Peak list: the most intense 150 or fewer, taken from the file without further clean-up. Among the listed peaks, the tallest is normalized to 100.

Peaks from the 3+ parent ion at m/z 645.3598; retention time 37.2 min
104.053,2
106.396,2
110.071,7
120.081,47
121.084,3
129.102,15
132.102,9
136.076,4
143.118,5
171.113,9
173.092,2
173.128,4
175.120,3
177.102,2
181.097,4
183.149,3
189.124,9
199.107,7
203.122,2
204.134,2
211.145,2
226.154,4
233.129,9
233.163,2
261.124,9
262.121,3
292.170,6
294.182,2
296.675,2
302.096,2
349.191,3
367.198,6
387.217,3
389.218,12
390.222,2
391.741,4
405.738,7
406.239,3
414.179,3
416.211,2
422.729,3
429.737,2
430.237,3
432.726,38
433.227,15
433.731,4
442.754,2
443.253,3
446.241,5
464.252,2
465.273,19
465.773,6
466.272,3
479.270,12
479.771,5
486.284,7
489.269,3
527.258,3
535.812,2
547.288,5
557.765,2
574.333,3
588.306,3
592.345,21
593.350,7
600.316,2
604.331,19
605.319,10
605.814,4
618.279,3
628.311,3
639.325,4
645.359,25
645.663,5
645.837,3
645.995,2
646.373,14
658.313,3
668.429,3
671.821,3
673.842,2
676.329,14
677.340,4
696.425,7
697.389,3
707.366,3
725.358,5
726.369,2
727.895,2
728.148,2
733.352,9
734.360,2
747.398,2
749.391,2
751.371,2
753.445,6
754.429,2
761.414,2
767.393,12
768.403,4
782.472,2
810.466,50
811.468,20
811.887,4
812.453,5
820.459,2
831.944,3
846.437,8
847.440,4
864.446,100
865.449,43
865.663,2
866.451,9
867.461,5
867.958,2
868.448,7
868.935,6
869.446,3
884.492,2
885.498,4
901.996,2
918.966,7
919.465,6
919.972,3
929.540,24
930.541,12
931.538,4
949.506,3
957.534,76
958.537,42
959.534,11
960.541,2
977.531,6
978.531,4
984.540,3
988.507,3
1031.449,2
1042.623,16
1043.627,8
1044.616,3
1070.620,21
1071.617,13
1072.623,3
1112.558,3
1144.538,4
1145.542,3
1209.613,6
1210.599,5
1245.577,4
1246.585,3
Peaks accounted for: y1 +L 132.102 | y2 +G 189.124 | y6 604.331 | y7 +Y 767.393 | y8 +P 864.446 | y8²⁺ 432.726 | y9 +L 977.531 | y9²⁺ 489.269 | b3 +MVR 387.217 | b4 +V 486.284 | b5²⁺ +P 292.170 | b6 +I 696.425 | b7 +G 753.445 | b8 +G 810.466 | b8²⁺ 405.738 | b9 +F 957.534 | b9²⁺ 479.270 | b10 +L 1070.620 | b10²⁺ 535.812 | y2-H2O 171.113 | y8-H2O 846.437 | a2 203.122 | a6 668.429 | a8 782.472 | a9 929.540 | a10 1042.623 | p³⁺ 645.359 | int(PI-CO) 183.149 | int(PI) 211.145 | int(PY-CO) 233.129 | int(PY) 261.124 | int(GGF) 262.121 | int(PYK) 389.218 | int(KGTE) 416.211 | int(PYKG) 446.241 | int(PYKGT) 547.288 | int(PYKGTE) 676.329 | immonium M 104.053 | immonium F 120.081 | immonium Y 136.076 | immonium F M+1 121.084 | int(PYK) M+1 390.222 | b8²⁺ M+1 406.239 | y8²⁺ M+1 433.227 | y8²⁺ M+2 433.731 | b9²⁺ M+1 479.771 | b8 M+1 811.468 | y8-H2O M+1 847.440 | y8 M+1 865.449 | y8 M+2 866.451 | y8 M+3 867.461 | a9 M+1 930.541 | a9 M+2 931.538 | b9 M+1 958.537 | b9 M+2 959.534 | b9 M+3 960.541 | y9 M+1 978.531 | a10 M+1 1043.627 | b10 M+1 1071.617 | b10 M+2 1072.623
Top hit: MVRVPIGGFLPYKGTEGL
Match probability: 99%
Molecular formula: C90H144N22O23S | Bond coverage: 12 of 17 | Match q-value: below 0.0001 | Species: Akkermansia muciniphila | Stretches of unproven order: M1-R3, K13-E16

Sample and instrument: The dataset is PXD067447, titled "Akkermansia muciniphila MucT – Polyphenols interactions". Source species: Akkermansia muciniphila ATCC BAA-835. Conditions of this sample: strain: MucT (ATCC BAA-835); material: cells; medium: basal medium; treatment: vehicle control; time: 12 h. The sample was digested using trypsin. Measured on Orbitrap Exploris 480 (HCD).